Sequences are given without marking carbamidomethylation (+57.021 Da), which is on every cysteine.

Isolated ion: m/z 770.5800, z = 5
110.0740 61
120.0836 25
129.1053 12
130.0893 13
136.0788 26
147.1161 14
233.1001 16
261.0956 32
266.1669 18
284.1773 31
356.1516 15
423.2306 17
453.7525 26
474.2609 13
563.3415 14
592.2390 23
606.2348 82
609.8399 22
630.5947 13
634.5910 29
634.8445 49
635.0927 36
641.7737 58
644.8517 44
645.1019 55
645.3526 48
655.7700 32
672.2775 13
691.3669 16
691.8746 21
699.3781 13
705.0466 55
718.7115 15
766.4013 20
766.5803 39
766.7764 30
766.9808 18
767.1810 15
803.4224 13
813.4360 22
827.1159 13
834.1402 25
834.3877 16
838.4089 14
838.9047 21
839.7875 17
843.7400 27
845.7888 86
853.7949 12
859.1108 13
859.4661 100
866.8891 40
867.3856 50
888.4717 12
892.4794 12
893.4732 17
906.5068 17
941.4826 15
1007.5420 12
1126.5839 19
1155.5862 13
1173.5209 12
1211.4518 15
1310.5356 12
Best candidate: (ac)-MELGAPEEMGQVPPLDSRPSSPALYFTHDASLVHK
Est. probability: 60%
Observed mass: 3847.864 Da
Fragment assignments: 110.0740 -> imm H, 120.0836 -> imm F, 284.1773 -> y_2+, 766.9808 -> p-H2O^5, 767.1810 -> p-NH3^5, 813.4360 -> y_22+++, 888.4717 -> y_8-H2O+, 1007.5420 -> y_9+

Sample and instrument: Sampled organism(s): Homo sapiens. The proteins were cleaved with trypsin. Peptide fragmentation: HCD.